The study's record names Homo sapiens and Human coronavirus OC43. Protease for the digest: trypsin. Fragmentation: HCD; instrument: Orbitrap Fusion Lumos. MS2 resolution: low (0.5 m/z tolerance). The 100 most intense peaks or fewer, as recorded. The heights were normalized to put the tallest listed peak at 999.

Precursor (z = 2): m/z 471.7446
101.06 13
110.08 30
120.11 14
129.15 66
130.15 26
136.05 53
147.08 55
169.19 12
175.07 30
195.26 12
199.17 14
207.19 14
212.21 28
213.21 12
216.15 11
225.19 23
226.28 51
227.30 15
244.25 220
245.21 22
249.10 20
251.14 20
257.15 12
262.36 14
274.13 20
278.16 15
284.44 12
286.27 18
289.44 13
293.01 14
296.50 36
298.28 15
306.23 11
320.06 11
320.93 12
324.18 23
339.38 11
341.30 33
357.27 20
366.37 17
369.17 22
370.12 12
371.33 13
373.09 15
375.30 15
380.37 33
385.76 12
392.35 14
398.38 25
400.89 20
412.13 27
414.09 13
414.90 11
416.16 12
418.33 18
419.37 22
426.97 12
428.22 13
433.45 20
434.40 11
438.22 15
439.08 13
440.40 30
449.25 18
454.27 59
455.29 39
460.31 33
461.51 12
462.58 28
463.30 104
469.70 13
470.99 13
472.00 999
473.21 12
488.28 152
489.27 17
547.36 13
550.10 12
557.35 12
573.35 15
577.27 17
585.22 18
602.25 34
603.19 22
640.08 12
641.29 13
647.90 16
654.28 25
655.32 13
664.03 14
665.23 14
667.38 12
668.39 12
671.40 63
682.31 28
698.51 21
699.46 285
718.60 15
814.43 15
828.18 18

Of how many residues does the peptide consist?
A total of 8 residues.

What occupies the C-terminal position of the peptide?
K (lysine).

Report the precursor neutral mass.
941.475 Da, the result of (m/z minus 1.00728) times 2.

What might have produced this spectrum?
REAMPNPK [0.98]

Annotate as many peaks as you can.
| m/z | ion |
|---|---|
| 147.08 | y1 |
| 244.25 | y2 |
| 455.29 | y4 |
| 286.27 | b2 |
| 357.27 | b3 |
| 488.28 | b4 |
| 699.46 | b6 |
| 226.28 | y2-H2O |
| 682.31 | b6-NH3 |
| 460.31 | a4 |
| 671.40 | a6 |
| 489.27 | b4+i |

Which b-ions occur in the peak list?
b2, b3, b4 and b6.

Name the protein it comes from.
Kinesin-like protein KIF23 (KIF23, Q02241, Homo sapiens), residues 176 to 183.

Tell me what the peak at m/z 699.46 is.
That peak, m/z 699.46, is b6: the first 6 residues (REAMPN), charge 1+.

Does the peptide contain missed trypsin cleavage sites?
1 in total, after R1.